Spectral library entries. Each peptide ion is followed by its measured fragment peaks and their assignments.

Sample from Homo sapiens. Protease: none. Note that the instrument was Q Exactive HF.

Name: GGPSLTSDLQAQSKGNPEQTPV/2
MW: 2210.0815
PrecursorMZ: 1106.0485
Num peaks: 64
169.098 24
215.139 73 y2+
260.160 30
268.166 39
281.122 12 b4-H2O+
316.189 24 y3+
325.189 15
355.159 17 int. PEQ
366.214 10
379.201 8
381.251 22
384.227 9 a5+
394.207 24 b5-H2O+
412.220 14 b5+
418.132 9
438.200 11
456.210 24 int. PEQT
495.257 17 b6-H2O+
513.271 10 b6+
527.320 66
528.317 9
670.340 30 y6+
697.323 10 b8-H2O+
715.335 10 b8+
810.400 13 b9-H2O+
828.411 13 b9+
842.402 15
905.477 8
943.473 10
944.470 27
956.459 10 b10+
970.488 9
998.982 11 b20++
1027.516 11 b11+
1029.596 14
1041.503 11
1056.520 18 y10+
1074.026 9
1088.546 12
1184.592 12 y11+
1189.532 16
1255.615 22 y12+
1264.603 9
1350.628 16
1361.583 100
1362.567 32
1366.654 11 y13-NH3+
1383.669 12 y13+
1384.693 9
1465.745 23
1466.651 22
1496.728 11
1529.767 9
1536.670 12
1541.735 45 b16+
1543.729 9
1557.694 39
1657.807 18
1685.738 98
1698.811 13 y16+
1767.819 9 b18+
1799.841 14 y17+
1800.877 11
1952.869 12
Probability: 99%